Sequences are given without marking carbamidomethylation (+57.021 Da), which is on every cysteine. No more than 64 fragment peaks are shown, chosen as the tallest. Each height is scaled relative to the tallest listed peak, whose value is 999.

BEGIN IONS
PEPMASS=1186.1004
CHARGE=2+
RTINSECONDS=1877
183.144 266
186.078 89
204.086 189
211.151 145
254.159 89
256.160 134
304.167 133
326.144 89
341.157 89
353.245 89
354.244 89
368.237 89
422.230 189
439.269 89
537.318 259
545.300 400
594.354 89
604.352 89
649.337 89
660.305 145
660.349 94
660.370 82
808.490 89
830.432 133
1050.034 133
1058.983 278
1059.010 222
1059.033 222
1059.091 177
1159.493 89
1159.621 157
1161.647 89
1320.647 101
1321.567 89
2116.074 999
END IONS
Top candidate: GVVPLAGTLNECTTQGLDGLAER
Match probability: 0.90
Modified residues: only the fixed ones
Calculated mass: 2370.1849 Da
Share of listed intensity explained: 34%
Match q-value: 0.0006
Protein: Fructose-bisphosphate aldolase (T265_07976, A0A074ZFC7)
Measured neutral mass: 2370.186 Da
Order not fixed by the main ion series: G1-V3, P4-G7, T8-L9, N10-E11, C12-Q15, G16-D18, G19-A21, E22-R23
Annotation: y2 at 304.167, y5 at 545.300, b7 at 594.354, b9 at 808.490, y8 at 830.432, y12 at 1320.647, y20 at 2116.074

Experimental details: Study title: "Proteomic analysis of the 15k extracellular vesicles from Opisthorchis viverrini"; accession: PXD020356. The material is from Opisthorchis viverrini. Sample details: material: extracellular vesicles pelleting at 15,000 g (microvesicles); extract: EV cargo (luminal) proteins. The peptides come from proteins digested with trypsin. Which instrument? TripleTOF 6600.